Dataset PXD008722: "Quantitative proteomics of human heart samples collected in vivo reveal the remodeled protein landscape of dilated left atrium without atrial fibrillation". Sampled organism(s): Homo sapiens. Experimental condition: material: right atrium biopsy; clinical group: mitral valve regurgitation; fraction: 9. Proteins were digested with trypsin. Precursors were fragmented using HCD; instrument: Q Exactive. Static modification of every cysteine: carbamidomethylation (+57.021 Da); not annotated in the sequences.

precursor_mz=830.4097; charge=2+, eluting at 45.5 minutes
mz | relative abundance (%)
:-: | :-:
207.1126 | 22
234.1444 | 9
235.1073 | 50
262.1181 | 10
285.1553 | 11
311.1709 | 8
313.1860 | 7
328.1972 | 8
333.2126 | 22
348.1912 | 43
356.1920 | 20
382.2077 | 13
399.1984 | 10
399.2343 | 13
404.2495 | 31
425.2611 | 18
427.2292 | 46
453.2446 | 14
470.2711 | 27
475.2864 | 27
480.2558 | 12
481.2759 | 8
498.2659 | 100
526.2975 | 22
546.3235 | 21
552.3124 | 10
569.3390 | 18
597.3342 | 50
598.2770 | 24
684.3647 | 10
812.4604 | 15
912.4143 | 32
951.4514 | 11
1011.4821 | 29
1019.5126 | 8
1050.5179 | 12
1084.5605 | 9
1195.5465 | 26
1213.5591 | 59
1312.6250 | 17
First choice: SFLVW[Oxidation]VNEEDHLR
Confidence: 90%
Mods: oxidation on W5
Calculated monoisotopic mass: 1658.8053 Da
Precursor mass error: -0.3 ppm
Share of listed intensity explained: 35%
Bond coverage: 6 of 12
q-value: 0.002
Protein match: Creatine kinase M-type (CKM, P06732)
Location: 224-236
Organism: Homo sapiens
Neutral mass: 1658.805 Da
Stretches of unproven order: S1-F2, N7-D10, H11-R13
Matched peaks: {"207.1126": "a2", "235.1073": "b2", "348.1912": "b3", "425.2611": "y3", "598.2770": "y9-H2O++", "912.4143": "y7", "1011.4821": "y8", "1195.5465": "y9-H2O", "1213.5591": "y9", "1312.6250": "y10"}